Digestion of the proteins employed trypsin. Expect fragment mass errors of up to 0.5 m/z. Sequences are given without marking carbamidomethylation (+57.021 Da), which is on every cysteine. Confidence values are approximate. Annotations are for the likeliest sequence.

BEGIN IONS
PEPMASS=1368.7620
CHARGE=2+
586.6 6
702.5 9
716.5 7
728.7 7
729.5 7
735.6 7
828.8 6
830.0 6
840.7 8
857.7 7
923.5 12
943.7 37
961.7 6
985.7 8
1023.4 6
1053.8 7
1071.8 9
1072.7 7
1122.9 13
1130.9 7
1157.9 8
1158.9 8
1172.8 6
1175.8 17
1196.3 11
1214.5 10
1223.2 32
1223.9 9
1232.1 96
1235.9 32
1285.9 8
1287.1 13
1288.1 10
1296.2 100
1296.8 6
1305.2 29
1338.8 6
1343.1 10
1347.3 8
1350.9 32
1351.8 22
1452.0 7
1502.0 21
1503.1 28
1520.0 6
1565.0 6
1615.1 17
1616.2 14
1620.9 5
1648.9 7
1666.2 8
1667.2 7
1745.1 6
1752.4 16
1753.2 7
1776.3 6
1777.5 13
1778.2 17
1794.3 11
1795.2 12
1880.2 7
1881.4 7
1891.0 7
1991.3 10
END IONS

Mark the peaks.
mz,ion
728.7,y6
857.7,y7 +E
985.7,y8 +K
1122.9,y9 +H
1235.9,y10 +L
1350.9,y11 +D
1452.0,y12 +T
1565.0,y13 +L
1666.2,y14 +T
1794.3,y15 +Q
1305.2,y22++
586.6,b5
828.8,b7 +EL
943.7,b8 +D
1071.8,b9 +Q
1172.8,b10 +T
1285.9,b11 +L
1502.0,b13 +TD
1615.1,b14 +L
1880.2,b16 +HK
1232.1,b21++
840.7,y7-NH3
1776.3,y15-H2O
1053.8,b9-H2O
1991.3,b17-H2O
1296.2,b22++ or y22-H2O++
1072.7,b9 iso1
1351.8,y11 iso1
1616.2,b14 iso1
1667.2,y14 iso1
1795.2,y15 iso1

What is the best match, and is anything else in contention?
KISKEELDQTLTDLHKENLLLQK
How sure: 99%

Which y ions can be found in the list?
y6, y7, y8, y9, y10, y11, y12, y13, y14, y15 and y22.